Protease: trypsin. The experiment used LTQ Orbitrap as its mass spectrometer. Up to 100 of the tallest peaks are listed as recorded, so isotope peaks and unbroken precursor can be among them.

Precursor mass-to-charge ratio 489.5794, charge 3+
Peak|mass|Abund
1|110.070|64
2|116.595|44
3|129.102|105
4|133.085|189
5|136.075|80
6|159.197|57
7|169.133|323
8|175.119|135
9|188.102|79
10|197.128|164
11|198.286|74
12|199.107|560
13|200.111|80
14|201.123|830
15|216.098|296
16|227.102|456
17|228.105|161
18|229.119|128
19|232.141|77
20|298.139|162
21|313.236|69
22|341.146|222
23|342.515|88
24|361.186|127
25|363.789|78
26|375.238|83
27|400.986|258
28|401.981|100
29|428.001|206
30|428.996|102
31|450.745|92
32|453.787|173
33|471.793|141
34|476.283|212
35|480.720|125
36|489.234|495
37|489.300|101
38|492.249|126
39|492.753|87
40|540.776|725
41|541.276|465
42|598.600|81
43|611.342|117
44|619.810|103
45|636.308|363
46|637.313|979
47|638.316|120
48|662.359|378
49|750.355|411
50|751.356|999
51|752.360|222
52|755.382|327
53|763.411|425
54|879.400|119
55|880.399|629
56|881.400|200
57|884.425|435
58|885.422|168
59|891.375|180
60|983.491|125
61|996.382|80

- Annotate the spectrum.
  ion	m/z
imm(H)	110.070
y1+	175.119
a2+	201.123
b2+	229.119
y2+	232.141
b3-H2O+	298.139
y3+	361.186
y9++	492.249
y9++ 13C	492.753
y10++	540.776
y10++ 13C	541.276
y12++	619.810
y7+	755.382
y8+	884.425
y8+ 13C	885.422
y9+	983.491

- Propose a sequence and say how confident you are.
  DLSAPVEGSHLEGR, probability 99%

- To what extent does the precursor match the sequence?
  Since the calculated m/z is 489.5793, the error works out to +0.2 ppm.

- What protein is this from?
  (thale cress) hypothetical protein (AT9943_LOCUS18664, A0A7G2F6T4), residues 324 to 337; it is shared, with other genes numbering 4.

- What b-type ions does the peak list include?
  b2.

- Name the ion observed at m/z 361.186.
  The annotation at m/z 361.186 is y3+, which stands for the last 3 residues (EGR), charge 1+.